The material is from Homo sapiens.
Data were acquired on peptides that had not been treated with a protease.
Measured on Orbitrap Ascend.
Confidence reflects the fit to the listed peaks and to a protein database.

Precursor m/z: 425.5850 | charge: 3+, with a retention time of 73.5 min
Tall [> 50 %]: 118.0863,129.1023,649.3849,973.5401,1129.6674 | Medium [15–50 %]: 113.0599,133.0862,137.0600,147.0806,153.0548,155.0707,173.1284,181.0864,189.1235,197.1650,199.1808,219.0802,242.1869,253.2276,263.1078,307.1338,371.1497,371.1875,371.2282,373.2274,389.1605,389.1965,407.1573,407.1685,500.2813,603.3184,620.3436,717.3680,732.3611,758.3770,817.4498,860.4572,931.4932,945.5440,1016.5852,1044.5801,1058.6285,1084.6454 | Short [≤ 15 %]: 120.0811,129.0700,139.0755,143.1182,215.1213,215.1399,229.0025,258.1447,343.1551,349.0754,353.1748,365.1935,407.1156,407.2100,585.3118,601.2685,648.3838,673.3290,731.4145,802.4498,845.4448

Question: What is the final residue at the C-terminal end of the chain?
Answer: It is valine (V).

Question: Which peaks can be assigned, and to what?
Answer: 118.0863 y1 +V; 189.1235 y2 +A; 242.1869 b2 +KI; 373.2274 b3 +M; 603.3184 b5 +TE; 731.4145 b6 +K; 860.4572 b7 +E; 973.5401 b8 +L; 585.3118 b5-H2O; 945.5440 a8

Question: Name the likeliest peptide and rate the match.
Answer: KIMTEKELLAV
ID confidence: very high, 99%
Runners-up: none close

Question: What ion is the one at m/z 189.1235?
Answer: Peak at m/z 189.1235, assigned y2: the last 2 residues (AV), charge 1+.